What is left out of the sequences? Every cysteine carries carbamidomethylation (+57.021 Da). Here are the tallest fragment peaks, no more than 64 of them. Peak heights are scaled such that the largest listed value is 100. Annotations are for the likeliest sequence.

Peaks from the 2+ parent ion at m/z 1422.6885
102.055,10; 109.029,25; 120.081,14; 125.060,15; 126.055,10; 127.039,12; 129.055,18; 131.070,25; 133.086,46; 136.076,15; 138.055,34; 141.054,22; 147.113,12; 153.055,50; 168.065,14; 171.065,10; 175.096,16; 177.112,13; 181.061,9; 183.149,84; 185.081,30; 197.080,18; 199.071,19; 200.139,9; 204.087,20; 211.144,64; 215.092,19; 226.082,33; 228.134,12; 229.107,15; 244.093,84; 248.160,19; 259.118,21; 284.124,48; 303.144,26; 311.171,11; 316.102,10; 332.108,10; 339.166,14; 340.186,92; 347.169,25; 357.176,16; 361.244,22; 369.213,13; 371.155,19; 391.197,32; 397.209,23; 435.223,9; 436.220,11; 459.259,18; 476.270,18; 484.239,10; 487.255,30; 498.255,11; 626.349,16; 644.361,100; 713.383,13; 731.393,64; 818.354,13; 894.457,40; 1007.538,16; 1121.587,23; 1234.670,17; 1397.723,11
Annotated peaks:
a1: 102.055
F immonium: 120.081
Y immonium: 136.076
y1: 147.113
b2-H2O: 226.082
b2: 244.093
y2: 248.160
int PAD: 284.124
int SED: 332.108
b3-H2O: 339.166
int PLE: 340.186
b3: 357.176
y3: 361.244
int SPAD: 371.155
int YLN: 391.197
int PADL: 397.209
b4-H2O: 436.220
y4: 476.270
int PLEF: 487.255
int PADLT: 498.255
y6-H2O: 626.349
y6: 644.361
y7-H2O: 713.383
y7: 731.393
y8: 894.457
y9: 1007.538
y10: 1121.587
y11: 1234.670
y12: 1397.723
Sequence: ENIPLEFSEDCLYLNIYSPADLTK - 0.99
Mods: only the fixed ones | Elemental formula: C128H194N28O43S | Calculated monoisotopic mass: 2843.3575 Da | Intensity explained: 52% | Cleavages seen: 13 of 23 | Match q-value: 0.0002 | Protein: Carboxylic ester hydrolase (Ces1c, D3ZGK7) | Species: Rattus norvegicus | Precursor neutral mass: 2843.362 Da | Order not fixed by the main ion series: E1-N2, P4-L12, P19-A20

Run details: The biological material was derived from Rattus norvegicus. Sample conditions: method: nanoLC-MS/MS, data-dependent acquisition, label-free. The proteins were cleaved with trypsin.